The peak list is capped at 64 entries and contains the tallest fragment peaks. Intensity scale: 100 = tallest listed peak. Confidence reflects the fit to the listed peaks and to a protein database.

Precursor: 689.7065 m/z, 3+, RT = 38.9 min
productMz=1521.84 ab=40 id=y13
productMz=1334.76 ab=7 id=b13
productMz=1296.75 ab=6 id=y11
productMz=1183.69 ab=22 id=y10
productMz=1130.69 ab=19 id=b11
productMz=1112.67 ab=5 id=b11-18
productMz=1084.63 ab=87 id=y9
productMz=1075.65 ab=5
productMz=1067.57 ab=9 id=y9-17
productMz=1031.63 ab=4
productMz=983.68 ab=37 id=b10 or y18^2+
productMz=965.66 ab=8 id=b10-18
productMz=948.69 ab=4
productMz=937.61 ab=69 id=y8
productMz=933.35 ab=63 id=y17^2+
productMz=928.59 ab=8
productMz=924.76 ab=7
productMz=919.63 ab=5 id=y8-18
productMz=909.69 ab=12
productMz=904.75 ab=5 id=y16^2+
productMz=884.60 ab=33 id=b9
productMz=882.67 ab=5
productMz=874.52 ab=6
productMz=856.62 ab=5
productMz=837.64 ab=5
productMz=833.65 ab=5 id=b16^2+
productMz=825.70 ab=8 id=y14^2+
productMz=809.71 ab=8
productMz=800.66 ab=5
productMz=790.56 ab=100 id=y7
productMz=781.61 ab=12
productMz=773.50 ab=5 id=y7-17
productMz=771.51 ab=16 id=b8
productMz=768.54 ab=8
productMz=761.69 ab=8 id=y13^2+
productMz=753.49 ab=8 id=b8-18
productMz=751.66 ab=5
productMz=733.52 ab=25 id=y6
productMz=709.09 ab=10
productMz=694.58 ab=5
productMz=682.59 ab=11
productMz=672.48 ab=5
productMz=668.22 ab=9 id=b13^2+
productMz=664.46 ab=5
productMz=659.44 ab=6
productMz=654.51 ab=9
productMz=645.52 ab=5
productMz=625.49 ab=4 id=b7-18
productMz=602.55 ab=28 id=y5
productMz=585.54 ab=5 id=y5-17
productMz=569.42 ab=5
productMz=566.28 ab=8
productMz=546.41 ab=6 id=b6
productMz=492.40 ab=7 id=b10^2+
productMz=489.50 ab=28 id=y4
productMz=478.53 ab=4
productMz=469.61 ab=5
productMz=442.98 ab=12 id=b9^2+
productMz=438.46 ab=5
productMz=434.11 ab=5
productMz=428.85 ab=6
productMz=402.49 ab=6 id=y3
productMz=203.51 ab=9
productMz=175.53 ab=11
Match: TTGASKPQIVFFGMLSQVR
How sure: 99%
Monoisotopic mass: 2066.0983 Da
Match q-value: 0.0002
Measured neutral mass: 2066.098 Da
Order taken from the database: A4-S5, P7-Q8, Q17-R19

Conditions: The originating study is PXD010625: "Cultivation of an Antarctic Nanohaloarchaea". Experimental condition: run type: fraction series; organism: Candidatus Nanohaloarchaeum antarcticus with Halorubrum lacusprofundi (enrichment co-culture); material: cells (whole cell protein extract); extract: SDS-PAGE gel slice, in-gel trypsin digest; fraction: gel slice 52-95 kDa. Cleavage enzyme: trypsin. The data come from Orbitrap Fusion Lumos. Fragment tolerance: 0.5 m/z.